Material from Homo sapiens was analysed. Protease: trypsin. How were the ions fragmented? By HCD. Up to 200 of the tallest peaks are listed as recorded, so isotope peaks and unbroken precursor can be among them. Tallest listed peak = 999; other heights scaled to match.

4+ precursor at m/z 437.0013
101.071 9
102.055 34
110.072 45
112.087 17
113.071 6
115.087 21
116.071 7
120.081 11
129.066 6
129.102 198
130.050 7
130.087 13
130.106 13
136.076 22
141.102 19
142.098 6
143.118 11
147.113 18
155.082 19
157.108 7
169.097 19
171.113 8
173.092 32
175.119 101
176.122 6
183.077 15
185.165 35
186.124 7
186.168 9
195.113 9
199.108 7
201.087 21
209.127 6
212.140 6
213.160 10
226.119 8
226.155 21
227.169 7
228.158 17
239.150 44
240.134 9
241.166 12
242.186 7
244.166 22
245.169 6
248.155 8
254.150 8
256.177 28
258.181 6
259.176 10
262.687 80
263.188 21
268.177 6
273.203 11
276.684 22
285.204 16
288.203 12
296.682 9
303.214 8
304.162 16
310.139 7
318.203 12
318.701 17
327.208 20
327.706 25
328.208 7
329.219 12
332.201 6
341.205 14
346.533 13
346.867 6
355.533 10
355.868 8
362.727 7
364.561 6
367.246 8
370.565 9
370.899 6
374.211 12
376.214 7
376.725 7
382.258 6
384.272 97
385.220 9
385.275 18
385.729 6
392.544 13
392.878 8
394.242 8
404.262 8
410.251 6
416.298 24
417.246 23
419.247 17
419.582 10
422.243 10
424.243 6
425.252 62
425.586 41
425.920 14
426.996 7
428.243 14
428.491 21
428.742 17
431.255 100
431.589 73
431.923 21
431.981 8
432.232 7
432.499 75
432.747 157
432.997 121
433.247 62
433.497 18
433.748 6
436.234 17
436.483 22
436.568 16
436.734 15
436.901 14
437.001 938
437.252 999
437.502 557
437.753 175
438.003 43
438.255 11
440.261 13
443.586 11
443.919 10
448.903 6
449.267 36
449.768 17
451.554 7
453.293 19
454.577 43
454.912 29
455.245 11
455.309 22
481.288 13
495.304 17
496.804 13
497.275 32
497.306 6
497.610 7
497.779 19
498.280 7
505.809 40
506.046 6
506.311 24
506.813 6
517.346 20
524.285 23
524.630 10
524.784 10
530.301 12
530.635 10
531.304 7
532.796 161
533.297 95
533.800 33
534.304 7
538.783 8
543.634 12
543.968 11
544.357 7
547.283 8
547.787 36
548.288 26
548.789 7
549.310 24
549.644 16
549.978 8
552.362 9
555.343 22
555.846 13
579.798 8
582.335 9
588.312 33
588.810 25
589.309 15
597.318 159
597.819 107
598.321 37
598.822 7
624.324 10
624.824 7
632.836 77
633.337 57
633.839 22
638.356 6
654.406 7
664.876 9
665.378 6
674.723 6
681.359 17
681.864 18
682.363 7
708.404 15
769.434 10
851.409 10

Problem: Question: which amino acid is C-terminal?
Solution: The residue is arginine (R).

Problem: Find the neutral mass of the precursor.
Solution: Neutral mass: 1743.976 Da; formula: (m/z − 1.00728) × 4.

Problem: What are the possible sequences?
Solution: VRKPAEAERYKLER
Certainty: firm
Lower-ranked matches: none

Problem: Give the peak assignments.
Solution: 437.252 [parent++++ M+1], 437.001 [parent++++], 437.502 [parent++++ M+2], 437.753 [parent++++ M+3], 532.796 [y8++], 597.318 [y9++], 432.747 [parent-NH3++++], 432.997 [parent-NH3++++ M+1], 597.819 [y9++ M+1], 175.119 [y1+], 384.272 [b3+], 533.297 [y8++ M+1], 632.836 [y10++], 432.499 [parent-H2O++++], 433.247 [parent-NH3++++ M+2], 633.337 [y10++ M+1], 239.150 [b2-NH3+], 454.577 [y11+++], 598.321 [y9++ M+2], 102.055 [E immonium], 533.800 [y8++ M+2], 588.312 [y9-H2O++], 497.275 [y7++], 173.092 [int. AE-CO], 454.912 [y11+++ M+1], 256.177 [b2+], 588.810 [y9-H2O++ M+1], 549.310 [y13+++], 417.246 [y3+], 633.839 [y10++ M+2], 276.684 [b5++], 136.076 [Y immonium], 201.087 [int. AE], 226.155 [int. KP], 169.097 [int. PA], 497.779 [y7++ M+1], 141.102 [int. PA-CO], 453.293 [int. RKPA], 681.864 [y11++ M+1], 433.497 [parent-NH3++++ M+3], 385.275 [b3+ M+1], 681.359 [y11++], 112.087 [R-NH3 immonium], 549.644 [y13+++ M+1], 285.204 [int. RK], 304.162 [y2+], 589.309 [y9-H2O++ M+2], 708.404 [y5+], 183.077 [int. AE-H2O], 341.205 [b6++], 346.533 [b9+++], 241.166 [b4++], 455.245 [y11+++ M+2], 443.586 [b11+++], 120.081 [b2-NH3++], 355.533 [y8+++], 624.324 [y10-NH3++], 443.919 [b11+++ M+1], 552.362 [b5+], 664.876 [b11++], 582.335 [parent+++], 549.978 [y13+++ M+2], 367.246 [b3-NH3+], 355.868 [y8+++ M+1], 624.824 [y10-NH3++ M+1], 534.304 [y8++ M+3], 598.822 [y9++ M+3], 498.280 [y7++ M+2], 157.108 [y1-H2O+], 242.186 [int. KL], 376.725 [b7++], 682.363 [y11++ M+2], 176.122 [y1+ M+1], 332.201 [b6-H2O++], 346.867 [b9+++ M+1], 209.127 [y3++], 424.243 [y6-NH3++], 665.378 [b11++ M+1], 382.258 [int. RKP]

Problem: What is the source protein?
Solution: Flotillin-1 (FLOT1, O75955), residues 283 to 296.

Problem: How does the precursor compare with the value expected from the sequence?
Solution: Using the theoretical m/z of 437.0009, one obtains an error of +1.0 ppm.

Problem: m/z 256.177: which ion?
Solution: Peak at m/z 256.177, assigned b2+: the first 2 residues (VR), charge 1+.

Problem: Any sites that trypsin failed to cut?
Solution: Missed cleavage count: 3; located after R2, R9 and K11.